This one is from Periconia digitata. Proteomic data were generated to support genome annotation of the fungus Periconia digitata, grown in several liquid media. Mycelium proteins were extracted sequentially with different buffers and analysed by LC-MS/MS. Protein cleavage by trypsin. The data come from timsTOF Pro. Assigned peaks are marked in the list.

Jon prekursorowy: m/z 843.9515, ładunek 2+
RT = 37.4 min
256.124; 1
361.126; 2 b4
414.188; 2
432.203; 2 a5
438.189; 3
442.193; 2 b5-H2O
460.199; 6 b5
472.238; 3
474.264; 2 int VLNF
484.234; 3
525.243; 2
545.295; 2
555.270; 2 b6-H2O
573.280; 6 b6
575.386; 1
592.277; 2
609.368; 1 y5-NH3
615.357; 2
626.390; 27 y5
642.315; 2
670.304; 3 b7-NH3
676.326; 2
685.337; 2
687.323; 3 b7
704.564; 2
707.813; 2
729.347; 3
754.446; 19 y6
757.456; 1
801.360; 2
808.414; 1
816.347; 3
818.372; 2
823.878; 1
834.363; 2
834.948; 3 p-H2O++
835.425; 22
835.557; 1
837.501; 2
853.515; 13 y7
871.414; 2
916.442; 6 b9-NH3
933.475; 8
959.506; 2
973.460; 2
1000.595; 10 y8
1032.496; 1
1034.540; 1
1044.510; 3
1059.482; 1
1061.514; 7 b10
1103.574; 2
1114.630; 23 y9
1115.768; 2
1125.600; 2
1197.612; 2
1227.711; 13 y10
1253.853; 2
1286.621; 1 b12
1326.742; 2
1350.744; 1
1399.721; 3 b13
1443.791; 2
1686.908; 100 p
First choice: TGSDVLNFVQPQLLR (prob. 99%)
Formula: C75H123N21O23
Precursor mass error: -12.8 ppm
Bonds covered: 9 of 14
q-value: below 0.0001
Protein match: Multidrug resistance-associated protein 1 (PDIGIT_LOCUS6457, A0A9W4UDL6)
Protein positions: 307-321
Species: Periconia digitata
Neutral mass: 1685.888 Da
Order not shown by the fragments: T1-D4, P11-Q12, L14-R15